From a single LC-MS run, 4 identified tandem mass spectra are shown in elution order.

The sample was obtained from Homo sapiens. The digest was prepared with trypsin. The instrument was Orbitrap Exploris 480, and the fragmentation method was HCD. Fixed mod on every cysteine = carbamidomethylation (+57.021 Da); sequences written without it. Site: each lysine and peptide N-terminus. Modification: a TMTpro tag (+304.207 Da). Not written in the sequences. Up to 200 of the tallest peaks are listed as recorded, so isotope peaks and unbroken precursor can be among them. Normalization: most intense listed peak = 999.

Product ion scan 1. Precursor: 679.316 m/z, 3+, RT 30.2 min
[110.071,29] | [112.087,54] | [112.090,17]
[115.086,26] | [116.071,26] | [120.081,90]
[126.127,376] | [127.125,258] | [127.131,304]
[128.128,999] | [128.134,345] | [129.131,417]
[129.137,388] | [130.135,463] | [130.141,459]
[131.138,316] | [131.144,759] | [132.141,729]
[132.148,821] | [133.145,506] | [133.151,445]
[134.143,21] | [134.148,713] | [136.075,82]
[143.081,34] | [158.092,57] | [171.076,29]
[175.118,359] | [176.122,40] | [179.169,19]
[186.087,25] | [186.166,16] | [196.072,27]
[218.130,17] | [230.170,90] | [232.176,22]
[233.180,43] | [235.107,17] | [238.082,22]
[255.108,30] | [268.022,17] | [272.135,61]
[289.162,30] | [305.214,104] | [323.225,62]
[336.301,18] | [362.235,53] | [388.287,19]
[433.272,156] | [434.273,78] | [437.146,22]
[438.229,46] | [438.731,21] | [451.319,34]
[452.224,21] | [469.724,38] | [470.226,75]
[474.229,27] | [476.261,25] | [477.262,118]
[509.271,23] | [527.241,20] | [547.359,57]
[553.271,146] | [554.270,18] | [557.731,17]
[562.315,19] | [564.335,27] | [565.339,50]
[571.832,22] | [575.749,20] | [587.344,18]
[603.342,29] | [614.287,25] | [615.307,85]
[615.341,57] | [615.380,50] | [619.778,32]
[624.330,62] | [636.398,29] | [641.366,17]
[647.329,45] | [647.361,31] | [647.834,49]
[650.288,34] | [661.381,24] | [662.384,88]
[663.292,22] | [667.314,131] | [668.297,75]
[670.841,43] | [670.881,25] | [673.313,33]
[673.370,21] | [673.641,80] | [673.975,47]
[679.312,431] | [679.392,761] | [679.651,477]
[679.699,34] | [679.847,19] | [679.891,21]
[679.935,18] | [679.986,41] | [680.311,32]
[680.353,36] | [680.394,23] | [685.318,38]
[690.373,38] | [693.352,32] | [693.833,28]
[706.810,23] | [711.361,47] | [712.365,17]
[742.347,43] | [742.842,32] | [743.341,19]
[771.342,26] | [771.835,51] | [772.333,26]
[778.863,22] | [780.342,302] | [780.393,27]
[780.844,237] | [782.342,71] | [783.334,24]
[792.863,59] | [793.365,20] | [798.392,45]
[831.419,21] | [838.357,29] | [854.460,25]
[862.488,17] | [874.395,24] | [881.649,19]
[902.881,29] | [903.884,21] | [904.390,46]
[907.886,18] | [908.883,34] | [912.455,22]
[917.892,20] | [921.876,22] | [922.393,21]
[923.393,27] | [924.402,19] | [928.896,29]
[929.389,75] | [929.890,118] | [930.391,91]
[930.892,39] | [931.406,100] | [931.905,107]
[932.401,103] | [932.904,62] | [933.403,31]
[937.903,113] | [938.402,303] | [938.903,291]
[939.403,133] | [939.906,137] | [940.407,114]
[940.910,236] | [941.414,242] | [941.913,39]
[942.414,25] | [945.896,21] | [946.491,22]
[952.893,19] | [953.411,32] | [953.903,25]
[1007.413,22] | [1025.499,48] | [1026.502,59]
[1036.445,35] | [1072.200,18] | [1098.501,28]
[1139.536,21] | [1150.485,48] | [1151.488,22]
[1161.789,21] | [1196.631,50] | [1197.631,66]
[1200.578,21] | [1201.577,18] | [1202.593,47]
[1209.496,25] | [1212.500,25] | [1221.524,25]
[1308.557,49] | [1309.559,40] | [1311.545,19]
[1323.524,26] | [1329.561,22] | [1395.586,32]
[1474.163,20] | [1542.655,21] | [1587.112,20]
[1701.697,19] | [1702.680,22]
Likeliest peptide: GDFSSANN[+0.9840]RDNTYNR - confident
PTMs: deamidation on N8; Elemental formula: C77[13C]7H127N25[15N]2O32; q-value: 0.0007; Order taken from the database: A6-N7
Annotation:
128.13,tag reporter
132.15,tag reporter
131.14,tag reporter
132.14,tag reporter
134.15,tag reporter
133.15,tag reporter
679.65,parent(3+) M+1
130.14,tag reporter
130.14,tag reporter
133.15,tag reporter
679.31,parent(3+)
129.13,tag reporter
129.14,tag reporter
126.13,tag reporter
175.12,y1
128.13,tag reporter
131.14,tag reporter
127.13,tag reporter
780.34,y13(2+)
127.13,tag reporter
780.84,y13(2+) M+1
553.27,y4
667.31,y5
477.26,b2
305.21,cleaved tag
120.08,imm(F)
136.08,imm(Y)
673.64,parent-17(3+)
782.34,y6
624.33,b3
272.14,y2-17
792.86,b12(2+)
158.09,y1-17
112.09,imm(R-17)
362.24,b1
771.84,y13-17(2+)
1308.56,y11-17
1150.49,y9-17
673.98,parent-17(3+) M+1
711.36,b4
798.39,b5
176.12,y1 M+1
1309.56,y11-17 M+1
685.32,b10(2+)
469.72,y7(2+)
1036.45,y8-17
650.29,y5-17
673.31,parent-18(3+)
1395.59,y12-17
693.35,b4-18
619.78,y10(2+)
289.16,y2
1098.50,b8
772.33,y13-17(2+) M+1
771.34,y13-18(2+)
186.09,int AN
1221.52,y10-17
874.40,b13(2+)
706.81,y12(2+)
663.29,y11(2+)
1151.49,y9-17 M+1
452.22,y3
134.14,tag reporter
1542.66,y13-17
793.37,b12(2+) M+1
575.75,y9-17(2+)
527.24,y8(2+)
554.27,y4 M+1
712.37,b4 M+1
235.11,int FS

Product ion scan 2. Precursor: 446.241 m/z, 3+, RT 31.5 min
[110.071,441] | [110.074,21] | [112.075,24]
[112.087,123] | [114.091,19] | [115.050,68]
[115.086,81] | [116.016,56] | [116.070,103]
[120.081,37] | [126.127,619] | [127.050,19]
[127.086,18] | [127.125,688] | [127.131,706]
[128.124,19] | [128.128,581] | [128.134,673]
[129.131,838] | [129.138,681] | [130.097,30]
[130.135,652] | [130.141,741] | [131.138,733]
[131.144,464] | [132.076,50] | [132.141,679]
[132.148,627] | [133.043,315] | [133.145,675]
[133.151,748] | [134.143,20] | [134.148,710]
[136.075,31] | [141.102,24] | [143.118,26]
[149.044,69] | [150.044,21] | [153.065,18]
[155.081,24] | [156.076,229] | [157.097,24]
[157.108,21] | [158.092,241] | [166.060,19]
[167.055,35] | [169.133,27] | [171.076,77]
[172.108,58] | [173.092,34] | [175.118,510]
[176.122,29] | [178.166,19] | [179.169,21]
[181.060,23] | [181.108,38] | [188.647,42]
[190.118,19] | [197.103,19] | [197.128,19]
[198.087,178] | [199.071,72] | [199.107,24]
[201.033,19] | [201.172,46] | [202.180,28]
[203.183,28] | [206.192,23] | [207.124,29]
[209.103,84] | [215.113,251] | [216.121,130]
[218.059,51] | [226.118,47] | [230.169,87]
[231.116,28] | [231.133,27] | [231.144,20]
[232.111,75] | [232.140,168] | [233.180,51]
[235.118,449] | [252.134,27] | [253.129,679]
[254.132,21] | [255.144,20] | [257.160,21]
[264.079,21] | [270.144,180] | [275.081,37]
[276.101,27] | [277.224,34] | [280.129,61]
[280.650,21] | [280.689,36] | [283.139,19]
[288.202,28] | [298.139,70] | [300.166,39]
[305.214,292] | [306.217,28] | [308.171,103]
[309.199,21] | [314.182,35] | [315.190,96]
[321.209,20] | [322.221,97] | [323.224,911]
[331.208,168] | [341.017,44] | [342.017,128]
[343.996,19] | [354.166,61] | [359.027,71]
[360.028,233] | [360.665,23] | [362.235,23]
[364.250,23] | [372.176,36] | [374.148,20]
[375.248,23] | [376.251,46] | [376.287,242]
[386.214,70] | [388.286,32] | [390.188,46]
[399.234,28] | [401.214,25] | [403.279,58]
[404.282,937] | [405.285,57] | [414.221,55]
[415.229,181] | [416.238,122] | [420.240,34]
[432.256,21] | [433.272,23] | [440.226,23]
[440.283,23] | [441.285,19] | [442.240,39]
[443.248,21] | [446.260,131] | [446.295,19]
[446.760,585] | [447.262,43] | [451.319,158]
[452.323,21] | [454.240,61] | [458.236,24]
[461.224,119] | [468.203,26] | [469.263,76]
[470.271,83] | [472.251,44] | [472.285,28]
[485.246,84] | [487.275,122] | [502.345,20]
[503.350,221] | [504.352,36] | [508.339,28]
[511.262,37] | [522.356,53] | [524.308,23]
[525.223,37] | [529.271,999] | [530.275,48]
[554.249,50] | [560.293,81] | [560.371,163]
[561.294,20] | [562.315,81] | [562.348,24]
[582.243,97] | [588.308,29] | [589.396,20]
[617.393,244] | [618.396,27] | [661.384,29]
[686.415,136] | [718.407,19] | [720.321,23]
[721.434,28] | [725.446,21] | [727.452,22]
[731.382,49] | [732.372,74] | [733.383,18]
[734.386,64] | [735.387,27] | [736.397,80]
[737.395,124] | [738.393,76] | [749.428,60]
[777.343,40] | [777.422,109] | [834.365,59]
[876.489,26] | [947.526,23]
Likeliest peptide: VVGGCVAHPH - confident
PTMs: only the fixed ones; Elemental formula: C52[13C]7H94N16[15N]2O15S; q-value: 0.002; Order taken from the database: none
Annotation:
404.28,b1
129.13,tag reporter
133.15,tag reporter
130.14,tag reporter
131.14,tag reporter
134.15,tag reporter
127.13,tag reporter
127.13,tag reporter
129.14,tag reporter
132.14,tag reporter
253.13,y2
133.15,tag reporter
128.13,tag reporter
130.14,tag reporter
132.15,tag reporter
126.13,tag reporter
128.13,tag reporter
131.14,tag reporter
235.12,y2-18
110.07,imm(H)
133.04,imm(C(cam))
305.21,cleaved tag
617.39,b4
376.29,a1
156.08,y1
503.35,b2
560.37,b3
461.22,y4
777.42,b5
308.17,int VAH
560.29,y5
749.43,a5
834.37,y8
405.29,b1 M+1
390.19,y3
777.34,y7
275.08,int GGC
504.35,b2 M+1
372.18,y3-18
231.12,y4(2+)
306.22,cleaved tag M+1
618.40,b4 M+1
468.20,int CVAH
876.49,b6
947.53,b7
720.32,y6
360.67,y6(2+)
280.65,y5(2+)
254.13,y2 M+1
374.15,int VGGC
561.29,y5 M+1
134.14,tag reporter
589.40,a4
128.12,tag reporter

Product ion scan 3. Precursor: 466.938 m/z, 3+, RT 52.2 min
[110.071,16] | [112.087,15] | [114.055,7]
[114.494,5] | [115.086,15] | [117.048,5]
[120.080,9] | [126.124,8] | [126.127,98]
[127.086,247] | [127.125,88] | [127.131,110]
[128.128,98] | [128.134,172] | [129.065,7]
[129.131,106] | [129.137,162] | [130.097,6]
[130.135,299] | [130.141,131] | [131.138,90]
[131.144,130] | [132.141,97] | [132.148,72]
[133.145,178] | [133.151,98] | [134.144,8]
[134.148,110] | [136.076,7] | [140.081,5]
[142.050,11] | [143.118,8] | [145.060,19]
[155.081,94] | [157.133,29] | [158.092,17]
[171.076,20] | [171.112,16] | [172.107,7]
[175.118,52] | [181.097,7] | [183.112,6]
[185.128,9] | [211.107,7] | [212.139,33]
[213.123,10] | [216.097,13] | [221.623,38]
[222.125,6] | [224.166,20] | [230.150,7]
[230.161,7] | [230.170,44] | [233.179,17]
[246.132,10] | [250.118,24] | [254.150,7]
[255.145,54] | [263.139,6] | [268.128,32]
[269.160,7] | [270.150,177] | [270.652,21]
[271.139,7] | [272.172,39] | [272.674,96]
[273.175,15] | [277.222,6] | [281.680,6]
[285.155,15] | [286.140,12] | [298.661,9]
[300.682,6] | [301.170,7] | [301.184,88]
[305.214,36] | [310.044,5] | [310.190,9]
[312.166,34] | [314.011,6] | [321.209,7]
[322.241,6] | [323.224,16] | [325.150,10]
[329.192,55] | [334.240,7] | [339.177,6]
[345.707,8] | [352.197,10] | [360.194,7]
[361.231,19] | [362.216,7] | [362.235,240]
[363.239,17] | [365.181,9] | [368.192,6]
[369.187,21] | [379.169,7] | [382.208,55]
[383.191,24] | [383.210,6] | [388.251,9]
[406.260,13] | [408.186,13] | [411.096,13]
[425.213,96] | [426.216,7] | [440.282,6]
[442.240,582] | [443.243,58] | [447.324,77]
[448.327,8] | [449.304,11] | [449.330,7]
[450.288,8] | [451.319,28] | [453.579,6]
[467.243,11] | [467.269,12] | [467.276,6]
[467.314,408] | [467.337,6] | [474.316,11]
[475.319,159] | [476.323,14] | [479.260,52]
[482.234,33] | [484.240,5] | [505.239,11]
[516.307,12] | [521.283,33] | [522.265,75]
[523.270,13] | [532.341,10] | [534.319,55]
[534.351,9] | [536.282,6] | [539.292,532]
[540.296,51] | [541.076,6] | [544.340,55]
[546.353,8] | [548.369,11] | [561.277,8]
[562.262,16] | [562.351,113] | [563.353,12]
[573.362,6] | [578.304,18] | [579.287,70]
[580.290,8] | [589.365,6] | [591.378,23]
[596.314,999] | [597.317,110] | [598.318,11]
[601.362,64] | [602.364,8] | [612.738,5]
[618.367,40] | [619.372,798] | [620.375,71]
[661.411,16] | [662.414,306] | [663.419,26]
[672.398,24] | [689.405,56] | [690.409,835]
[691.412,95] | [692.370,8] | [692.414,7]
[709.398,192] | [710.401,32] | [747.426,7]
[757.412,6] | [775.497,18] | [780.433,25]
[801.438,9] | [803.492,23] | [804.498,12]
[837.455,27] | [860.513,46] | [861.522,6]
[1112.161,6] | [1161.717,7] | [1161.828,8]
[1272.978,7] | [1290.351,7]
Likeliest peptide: GISGAIGPP[+15.9949]GPR - probable
PTMs: oxidation on P9; Elemental formula: C55[13C]7H104N16[15N]2O18; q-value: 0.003; Order taken from the database: none
Annotation:
596.31,y6
690.41,b5
619.37,b4
442.24,y4
539.29,y5
662.41,a5
130.14,tag reporter
127.09,int GP-28
362.24,b1
709.40,y7
133.15,tag reporter
270.15,y5(2+)
128.13,tag reporter
129.14,tag reporter
475.32,b2
130.14,tag reporter
131.14,tag reporter
562.35,b3
127.13,tag reporter
597.32,y6 M+1
134.15,tag reporter
129.13,tag reporter
133.15,tag reporter
126.13,tag reporter
128.13,tag reporter
132.14,tag reporter
425.21,y4-17
691.41,b5 M+1
155.08,int GP
131.14,tag reporter
127.13,tag reporter
447.32,a2
522.27,y5-17
132.15,tag reporter
620.38,b4 M+1
579.29,y6-17
601.36,b4-18
443.24,y4 M+1
382.21,y8-17(2+)
544.34,b3-18
329.19,y3
255.15,y2-17
175.12,y1
540.30,y5 M+1
860.51,b7
272.17,y2
221.62,y4(2+)
305.21,cleaved tag
312.17,y3-17
268.13,int GPP[+15.9949]
710.40,y7 M+1
157.13,int AI-28
837.46,y9
663.42,a5 M+1
780.43,y8
672.40,b5-18
591.38,a4
803.49,b6
270.65,y5(2+) M+1
171.08,int P[+15.9949]G
145.06,int SG
775.50,a6
363.24,b1 M+1
158.09,y1-17
171.11,int IG
112.09,imm(R-17)
273.18,y2 M+1
476.32,b2 M+1
523.27,y5-17 M+1
216.10,int SGA
563.35,b3 M+1
804.50,b6 M+1
598.32,y6 M+2
325.15,int GPP[+15.9949]G
534.35,a3
365.18,int PP[+15.9949]GP
185.13,int AI
298.66,y6(2+)
580.29,y6-17 M+1
126.12,tag reporter
143.12,int IG-28
692.37,y7-17
602.36,b4-18 M+1
134.14,tag reporter
448.33,a2 M+1
129.07,int GA
426.22,y4-17 M+1
334.24,a1
692.41,b5 M+2
211.11,int PP[+15.9949]
183.11,int PP[+15.9949]-28
861.52,b7 M+1
222.13,y4(2+) M+1

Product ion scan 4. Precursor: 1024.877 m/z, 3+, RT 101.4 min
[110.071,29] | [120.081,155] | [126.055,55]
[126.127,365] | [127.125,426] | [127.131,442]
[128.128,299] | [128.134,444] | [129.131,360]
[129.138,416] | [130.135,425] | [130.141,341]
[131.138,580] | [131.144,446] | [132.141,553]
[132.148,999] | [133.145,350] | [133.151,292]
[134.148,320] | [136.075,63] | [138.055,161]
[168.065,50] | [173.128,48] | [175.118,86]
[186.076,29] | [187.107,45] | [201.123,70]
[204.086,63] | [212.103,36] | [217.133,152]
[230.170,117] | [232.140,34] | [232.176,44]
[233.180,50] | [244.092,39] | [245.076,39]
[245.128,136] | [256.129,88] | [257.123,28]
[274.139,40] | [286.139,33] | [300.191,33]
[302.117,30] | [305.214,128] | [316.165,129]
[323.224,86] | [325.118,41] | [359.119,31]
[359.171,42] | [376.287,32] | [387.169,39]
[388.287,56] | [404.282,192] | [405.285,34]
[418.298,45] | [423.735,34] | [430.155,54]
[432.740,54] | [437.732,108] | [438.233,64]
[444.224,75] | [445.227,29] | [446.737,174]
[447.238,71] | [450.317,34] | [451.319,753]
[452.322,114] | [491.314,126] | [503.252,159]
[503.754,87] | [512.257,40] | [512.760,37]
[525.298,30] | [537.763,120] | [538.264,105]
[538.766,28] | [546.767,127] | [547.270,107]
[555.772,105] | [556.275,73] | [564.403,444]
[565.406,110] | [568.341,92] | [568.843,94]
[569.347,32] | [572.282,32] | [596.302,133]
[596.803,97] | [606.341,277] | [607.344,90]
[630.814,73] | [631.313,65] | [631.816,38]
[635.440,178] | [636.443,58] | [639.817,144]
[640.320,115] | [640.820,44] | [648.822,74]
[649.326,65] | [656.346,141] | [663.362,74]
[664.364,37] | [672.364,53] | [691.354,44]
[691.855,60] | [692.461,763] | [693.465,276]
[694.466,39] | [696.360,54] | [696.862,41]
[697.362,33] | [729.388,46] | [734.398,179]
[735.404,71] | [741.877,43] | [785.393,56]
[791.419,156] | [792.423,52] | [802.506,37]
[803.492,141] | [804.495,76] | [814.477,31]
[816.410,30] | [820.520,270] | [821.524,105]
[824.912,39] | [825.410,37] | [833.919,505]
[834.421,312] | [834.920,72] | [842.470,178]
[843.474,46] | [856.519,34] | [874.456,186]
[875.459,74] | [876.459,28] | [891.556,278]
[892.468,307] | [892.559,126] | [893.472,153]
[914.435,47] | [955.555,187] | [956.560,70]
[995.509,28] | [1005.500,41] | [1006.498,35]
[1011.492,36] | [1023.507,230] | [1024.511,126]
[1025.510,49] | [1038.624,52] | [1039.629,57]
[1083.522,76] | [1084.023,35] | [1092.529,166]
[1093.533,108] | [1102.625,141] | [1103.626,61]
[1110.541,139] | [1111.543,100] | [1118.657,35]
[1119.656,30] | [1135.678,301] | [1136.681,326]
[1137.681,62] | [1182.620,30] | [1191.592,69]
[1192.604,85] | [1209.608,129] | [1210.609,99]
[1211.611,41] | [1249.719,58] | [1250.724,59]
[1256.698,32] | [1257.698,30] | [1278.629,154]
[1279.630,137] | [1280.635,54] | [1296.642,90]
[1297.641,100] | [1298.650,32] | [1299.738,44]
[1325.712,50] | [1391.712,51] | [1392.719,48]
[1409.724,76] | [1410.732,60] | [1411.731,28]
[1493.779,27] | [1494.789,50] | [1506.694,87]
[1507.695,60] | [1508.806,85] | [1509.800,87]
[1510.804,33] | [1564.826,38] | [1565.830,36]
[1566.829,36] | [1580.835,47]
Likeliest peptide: VSN[+0.9840]GAGTMSVSLVADENPFAQGALK - confident
PTMs: deamidation on N3; Elemental formula: C121[13C]14H220N30[15N]4O44S; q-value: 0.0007; Order taken from the database: M8-S9, D15-E16
Annotation:
132.15,tag reporter
692.46,y4
451.32,y1
131.14,tag reporter
132.14,tag reporter
131.14,tag reporter
128.13,tag reporter
564.40,y2
127.13,tag reporter
127.13,tag reporter
130.14,tag reporter
129.14,tag reporter
126.13,tag reporter
129.13,tag reporter
133.15,tag reporter
130.14,tag reporter
1136.68,y8 M+1
134.15,tag reporter
892.47,b7
1135.68,y8
128.13,tag reporter
133.15,tag reporter
891.56,y6
606.34,b3
693.47,y4 M+1
820.52,y5
404.28,b1
874.46,b7-18
734.40,b5
635.44,y3
1092.53,b9-18
791.42,b6
120.08,imm(F)
1278.63,b11-18
893.47,b7 M+1
217.13,int PF-28
803.49,y5-17
1110.54,b9
1279.63,b11-18 M+1
245.13,int PF
1209.61,b10
316.17,int PFA
305.21,cleaved tag
892.56,y6 M+1
491.31,b2
452.32,y1 M+1
565.41,y2 M+1
1093.53,b9-18 M+1
821.52,y5 M+1
1297.64,b11 M+1
1111.54,b9 M+1
1210.61,b10 M+1
568.84,y8(2+) M+1
568.34,y8(2+)
1296.64,b11
607.34,b3 M+1
256.13,int SVS-18
1192.60,b10-18 M+1
804.50,y5-17 M+1
1409.72,b12
444.22,int PFAQ
875.46,b7-18 M+1
663.36,b4
735.40,b5 M+1
201.12,int SL
1191.59,b10-18
1137.68,y8 M+2
1410.73,b12 M+1
1250.72,y9 M+1
636.44,y3 M+1
1249.72,y9
1039.63,y7 M+1
430.16,int ADEN
1280.64,b11-18 M+2
792.42,b6 M+1
1038.62,y7
1391.71,b12-18
1494.79,y11 M+1
173.13,int SL-28
1392.72,b12-18 M+1
187.11,int SV
359.17,int NPF
1005.50,b8-18
1211.61,b10 M+2
274.14,int SVS
694.47,y4 M+2
244.09,int EN
245.08,int DE
1564.83,y12
664.36,b4 M+1
1566.83,y12 M+2
1565.83,y12 M+1
212.10,int NP
1006.50,b8-18 M+1
1118.66,y8-17
405.29,b1 M+1
286.14,int VAD
300.19,int VSL
376.29,a1
569.35,y8(2+) M+2
572.28,int PFAQGA
1298.65,b11 M+2
359.12,int DEN
1119.66,y8-17 M+1
445.23,int PFAQ M+1
257.12,int AQG
1411.73,b12 M+2
876.46,b7-18 M+2
1493.78,y11